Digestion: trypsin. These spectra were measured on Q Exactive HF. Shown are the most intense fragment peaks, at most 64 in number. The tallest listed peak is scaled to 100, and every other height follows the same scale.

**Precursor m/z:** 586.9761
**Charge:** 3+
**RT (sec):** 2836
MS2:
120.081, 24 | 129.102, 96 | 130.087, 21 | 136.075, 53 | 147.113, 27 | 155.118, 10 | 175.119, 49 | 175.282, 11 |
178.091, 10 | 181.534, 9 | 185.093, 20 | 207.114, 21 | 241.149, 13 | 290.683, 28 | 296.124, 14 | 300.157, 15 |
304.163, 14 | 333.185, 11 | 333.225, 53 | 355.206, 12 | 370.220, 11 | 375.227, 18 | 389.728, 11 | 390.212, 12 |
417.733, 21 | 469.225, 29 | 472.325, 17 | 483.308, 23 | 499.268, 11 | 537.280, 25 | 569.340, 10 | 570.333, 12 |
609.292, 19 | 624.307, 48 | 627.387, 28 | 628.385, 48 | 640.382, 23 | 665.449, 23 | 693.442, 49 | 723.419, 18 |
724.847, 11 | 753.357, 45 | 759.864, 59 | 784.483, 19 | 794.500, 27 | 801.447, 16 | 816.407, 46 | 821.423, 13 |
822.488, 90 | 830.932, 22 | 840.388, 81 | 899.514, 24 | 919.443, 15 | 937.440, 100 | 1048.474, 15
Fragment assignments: 175.119: y1+ +R | 390.212: y3+ +QS | 537.280: y4+ +F | 624.307: y5+ +S | 753.357: y6+ +E | 840.388: y7+ +S | 937.440: y8+ +P | 469.225: y8++ | 370.220: b4+ | 483.308: b5+ +I | 290.683: b6++ +P | 693.442: b7+ +I | 822.488: b8+ +E | 919.443: y8-H2O+ | 1048.474: y9-H2O+ | 821.423: y15-H2O++ | 129.102: a2+ | 665.449: a7+ | 185.093: int. PS | 120.081: imm F
Potential peptides:
#1 VGGRIPIEPSESFQSR - confident
Calculated mass: 1757.9060 Da | Matched intensity: 51% | Backbone bonds with an ion: 11 of 15 | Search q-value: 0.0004